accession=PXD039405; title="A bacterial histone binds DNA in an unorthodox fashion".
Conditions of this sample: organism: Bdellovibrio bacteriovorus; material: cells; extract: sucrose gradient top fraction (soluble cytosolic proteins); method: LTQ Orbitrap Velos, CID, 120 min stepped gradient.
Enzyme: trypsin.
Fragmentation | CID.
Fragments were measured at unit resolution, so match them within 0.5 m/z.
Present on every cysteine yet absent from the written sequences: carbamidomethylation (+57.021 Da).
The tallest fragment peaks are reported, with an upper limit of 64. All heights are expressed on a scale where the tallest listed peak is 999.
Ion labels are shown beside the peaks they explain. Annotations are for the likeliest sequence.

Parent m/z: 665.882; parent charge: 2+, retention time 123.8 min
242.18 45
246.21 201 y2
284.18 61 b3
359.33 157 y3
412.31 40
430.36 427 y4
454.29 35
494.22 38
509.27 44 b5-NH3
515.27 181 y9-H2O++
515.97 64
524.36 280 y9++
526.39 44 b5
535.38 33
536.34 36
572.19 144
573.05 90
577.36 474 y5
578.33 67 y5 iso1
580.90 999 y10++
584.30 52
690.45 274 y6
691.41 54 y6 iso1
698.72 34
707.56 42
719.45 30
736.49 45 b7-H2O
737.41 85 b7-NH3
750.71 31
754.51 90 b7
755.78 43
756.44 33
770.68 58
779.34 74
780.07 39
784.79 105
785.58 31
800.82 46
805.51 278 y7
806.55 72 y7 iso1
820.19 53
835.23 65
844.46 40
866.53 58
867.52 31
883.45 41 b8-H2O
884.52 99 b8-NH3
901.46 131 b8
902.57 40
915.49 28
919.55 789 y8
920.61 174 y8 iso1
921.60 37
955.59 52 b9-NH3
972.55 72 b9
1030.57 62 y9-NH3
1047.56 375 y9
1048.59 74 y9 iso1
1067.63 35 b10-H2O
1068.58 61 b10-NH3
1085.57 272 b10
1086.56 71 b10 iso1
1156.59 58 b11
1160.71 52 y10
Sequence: GLLQNDLFAIAR
How sure: firm
Modified residues: none; Molecular formula: C60H99N17O17; Theoretical neutral mass: 1329.7405 Da; Share of listed intensity explained: 81%; Backbone bonds with an ion: 10 of 11; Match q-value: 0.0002; Source protein: ABC transporter ATP-binding protein (B9G79_07530, A0A1Z3N7N6); Position in protein: 79-90; Taxon: Bdellovibrio bacteriovorus